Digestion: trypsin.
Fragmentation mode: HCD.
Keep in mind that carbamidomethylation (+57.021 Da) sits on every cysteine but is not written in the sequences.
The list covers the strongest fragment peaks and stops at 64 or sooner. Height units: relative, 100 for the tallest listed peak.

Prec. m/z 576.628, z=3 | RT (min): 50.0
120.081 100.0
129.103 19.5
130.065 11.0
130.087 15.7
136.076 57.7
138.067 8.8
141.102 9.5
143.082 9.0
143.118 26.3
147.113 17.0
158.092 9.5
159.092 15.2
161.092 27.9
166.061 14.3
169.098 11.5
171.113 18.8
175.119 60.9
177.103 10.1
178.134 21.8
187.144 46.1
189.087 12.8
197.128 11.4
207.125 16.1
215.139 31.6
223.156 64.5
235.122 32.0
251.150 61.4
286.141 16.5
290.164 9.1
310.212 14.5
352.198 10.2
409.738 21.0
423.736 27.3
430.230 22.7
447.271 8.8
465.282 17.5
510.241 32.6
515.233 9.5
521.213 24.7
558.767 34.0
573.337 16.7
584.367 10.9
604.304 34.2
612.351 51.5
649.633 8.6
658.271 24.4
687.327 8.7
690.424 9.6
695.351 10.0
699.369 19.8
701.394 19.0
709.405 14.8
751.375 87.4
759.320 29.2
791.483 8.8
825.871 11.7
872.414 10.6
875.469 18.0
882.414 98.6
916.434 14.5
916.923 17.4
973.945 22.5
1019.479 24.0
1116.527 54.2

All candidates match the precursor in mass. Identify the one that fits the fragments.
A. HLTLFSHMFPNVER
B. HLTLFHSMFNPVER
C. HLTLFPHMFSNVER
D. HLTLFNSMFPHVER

HLTLFPHMFSNVER, option C.

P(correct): 99%
Identified fragments:
ion	m/z
imm(F)	120.081
y1-NH3+	158.092
y1+	175.119
int. LT-CO	187.144
int. LT-H2O	197.128
int. PH-CO	207.125
int. LT	215.139
a2+	223.156
int. PH	235.122
b2+	251.150
b3+	352.198
b7++	423.736
b4-H2O+	447.271
b4+	465.282
y8++	510.241
y9++	558.767
y5+	604.304
b5+	612.351
b6+	709.405
y6+	751.375
y7+	882.414
y8+	1019.479
y9+	1116.527